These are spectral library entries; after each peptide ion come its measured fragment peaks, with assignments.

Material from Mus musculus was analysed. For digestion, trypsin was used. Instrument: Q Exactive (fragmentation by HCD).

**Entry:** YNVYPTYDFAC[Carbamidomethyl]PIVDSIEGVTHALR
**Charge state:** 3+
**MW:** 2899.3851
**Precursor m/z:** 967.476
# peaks
248.282 <5>; 261.087 <6> b2-NH3; 278.114 <100> b2; 377.183 <49> b3; 477.198 <8> internal PTYD; 560.266 <6>;
597.348 <13> y5; 657.251 <6>; 695.307 <8> internal PTYDFA; 753.447 <9> y7; 754.424 <7>; 765.874 <7>;
855.338 <9>; 856.360 <7>; 882.480 <10> y8; 1082.594 <31> y10; 1132.541 <7> y20++; 1181.090 <47> y21++;
1197.626 <28> y11; 1262.642 <11>; 1296.676 <11> y12; 1506.839 <71> y14; 1508.821 <11>; 1666.845 <22> y15
Probability correct: 99%